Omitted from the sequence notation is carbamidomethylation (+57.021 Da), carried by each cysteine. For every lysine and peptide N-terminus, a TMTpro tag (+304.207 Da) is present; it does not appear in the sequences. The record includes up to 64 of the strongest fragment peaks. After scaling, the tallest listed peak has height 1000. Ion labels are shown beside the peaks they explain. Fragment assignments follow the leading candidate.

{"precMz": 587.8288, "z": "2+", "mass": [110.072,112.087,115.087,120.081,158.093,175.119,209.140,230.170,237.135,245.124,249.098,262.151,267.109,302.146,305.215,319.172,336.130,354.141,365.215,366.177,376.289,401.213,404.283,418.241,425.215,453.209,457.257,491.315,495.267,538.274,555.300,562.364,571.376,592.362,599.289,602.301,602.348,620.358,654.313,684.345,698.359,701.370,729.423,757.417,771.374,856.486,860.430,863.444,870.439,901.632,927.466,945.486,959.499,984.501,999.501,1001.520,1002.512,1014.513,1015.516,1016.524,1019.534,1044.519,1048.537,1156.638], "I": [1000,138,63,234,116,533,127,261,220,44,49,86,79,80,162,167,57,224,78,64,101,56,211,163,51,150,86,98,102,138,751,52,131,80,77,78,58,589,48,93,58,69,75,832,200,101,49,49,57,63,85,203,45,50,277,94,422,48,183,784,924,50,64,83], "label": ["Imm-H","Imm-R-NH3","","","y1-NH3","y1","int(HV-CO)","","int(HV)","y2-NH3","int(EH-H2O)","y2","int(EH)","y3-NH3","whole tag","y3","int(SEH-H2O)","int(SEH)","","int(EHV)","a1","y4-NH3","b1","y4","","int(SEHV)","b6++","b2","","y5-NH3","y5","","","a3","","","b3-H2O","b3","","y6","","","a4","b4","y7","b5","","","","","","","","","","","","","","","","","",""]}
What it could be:
1. VSEHVGSR - 0.99
Modified residues: only the fixed ones; Molecular formula: C43[13C]7H84N14[15N]2O16; Calculated mass: 1173.6427 Da; Mass error: +0.3 ppm; Stretches of unproven order: none

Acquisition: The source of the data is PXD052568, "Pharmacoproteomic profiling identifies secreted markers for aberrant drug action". Organism(s): Homo sapiens. The study profiled the effects of 46 drugs and 8 tool compounds with different levels of liver-injury concern on the secretome of HepaRG hepatocyte-like cells, using TMT-based proteomics. Intracellular thermal proteome profiling was used to link dysregulated mechanisms to extracellular markers. Secretome or cell samples prepared by SP3 with trypsin/LysC digestion, TMT or TMTpro labelling, and high-pH reversed-phase fractionation. Nano-LC C18 (50 cm) separation, data-dependent HCD on Q Exactive or Orbitrap Fusion Lumos. Recorded for this sample: strain: HepaRG. Digestion protease: trypsin.